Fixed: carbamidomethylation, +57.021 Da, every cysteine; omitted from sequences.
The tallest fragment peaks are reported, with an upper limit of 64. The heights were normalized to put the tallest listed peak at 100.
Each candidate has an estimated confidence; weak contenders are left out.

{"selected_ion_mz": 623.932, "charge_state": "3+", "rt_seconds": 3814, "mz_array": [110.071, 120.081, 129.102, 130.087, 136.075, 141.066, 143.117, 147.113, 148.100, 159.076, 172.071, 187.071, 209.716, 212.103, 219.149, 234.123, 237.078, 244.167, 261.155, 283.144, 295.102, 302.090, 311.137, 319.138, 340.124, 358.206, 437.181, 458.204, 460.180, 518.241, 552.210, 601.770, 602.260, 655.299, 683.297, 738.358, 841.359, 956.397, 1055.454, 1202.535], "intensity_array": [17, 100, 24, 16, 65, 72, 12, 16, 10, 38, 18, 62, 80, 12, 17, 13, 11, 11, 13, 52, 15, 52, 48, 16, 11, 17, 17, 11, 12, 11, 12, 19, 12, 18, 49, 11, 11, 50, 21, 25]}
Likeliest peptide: ADGNFYFVDADHCPNK
Confidence: very strong, 99%
Intensity explained: 68%
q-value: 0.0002
Order not shown by the fragments: A1-D2, G3-F5, A10-D11
Peaks accounted for:
120.08 → immonium F
136.08 → immonium Y
187.07 → b2
283.14 → int. FY-CO
956.40 → y8
683.30 → y11^2
311.14 → int. FY
159.08 → a2
1202.54 → y10
129.10 → y1-H2O
1055.45 → y9
601.77 → y10^2
655.30 → y5
172.07 → int. GN
358.21 → y3
110.07 → immonium H
319.14 → int. GNF
147.11 → y1
130.09 → y1-NH3
261.16 → y2
212.10 → int. PN
841.36 → y7
518.24 → y4
340.12 → b4-H2O
458.20 → int. FYF

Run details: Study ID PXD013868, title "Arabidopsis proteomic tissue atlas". This one is from Arabidopsis thaliana. Proteolysis: trypsin. For these measurements the instrument was Q Exactive HF and fragmentation was done by HCD.